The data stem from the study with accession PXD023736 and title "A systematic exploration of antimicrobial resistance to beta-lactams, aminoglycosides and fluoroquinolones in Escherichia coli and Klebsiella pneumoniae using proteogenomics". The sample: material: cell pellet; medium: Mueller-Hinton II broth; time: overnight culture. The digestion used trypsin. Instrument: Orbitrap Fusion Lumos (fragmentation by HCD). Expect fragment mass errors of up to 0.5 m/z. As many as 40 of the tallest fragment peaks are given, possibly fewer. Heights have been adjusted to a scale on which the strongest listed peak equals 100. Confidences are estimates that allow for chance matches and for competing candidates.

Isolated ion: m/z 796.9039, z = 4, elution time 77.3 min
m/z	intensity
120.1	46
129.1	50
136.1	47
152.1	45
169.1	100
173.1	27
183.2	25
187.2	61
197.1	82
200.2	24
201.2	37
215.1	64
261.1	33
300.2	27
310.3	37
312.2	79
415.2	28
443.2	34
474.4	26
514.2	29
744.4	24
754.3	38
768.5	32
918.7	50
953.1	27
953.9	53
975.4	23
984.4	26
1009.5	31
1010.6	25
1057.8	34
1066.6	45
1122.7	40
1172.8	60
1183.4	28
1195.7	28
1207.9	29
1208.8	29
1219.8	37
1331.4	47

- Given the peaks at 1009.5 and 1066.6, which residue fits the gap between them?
  The spacing of 57.1 matches glycine (G), whose residue mass is 57.0.

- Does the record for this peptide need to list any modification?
  No, none.

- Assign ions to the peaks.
  474.4 = y4; 1009.5 = y8; 1066.6 = y9 +G; 1195.7 = y10 +E; 754.3 = y13(2+) +AKL; 918.7 = y16(2+) +TQV; 984.4 = y17(2+) +M; 1057.8 = y18(2+) +F; 1172.8 = y20(2+) +TE; 1207.9 = y21(2+) +A; 1331.4 = y23(2+) +DM; 215.1 = b2 +LT; 129.1 = y1-18; 197.1 = b2-18; 310.3 = b3-18; 187.2 = a2; 300.2 = a3; 975.4 = y17-18(2+) or y17-17(2+); 120.1 = F immonium; 136.1 = Y immonium; 1010.6 = y8 isotope

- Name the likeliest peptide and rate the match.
  LTIPVDMATEFMTQVAKLEGYQEDQAKK (prob. 99%)

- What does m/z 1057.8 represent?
  The peak at m/z 1057.8 comes from y18(2+), that is, the last 18 residues (FMTQVAKLEGYQEDQAKK), charge 2+.

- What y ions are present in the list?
  y4, y8, y9, y10, y13, y16, y17, y18, y20, y21 and y23.

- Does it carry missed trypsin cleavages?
  Number missed: 2, directly after K17 and K27.

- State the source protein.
  Protein YdgA (ydgA, P77804), residues 406 to 433.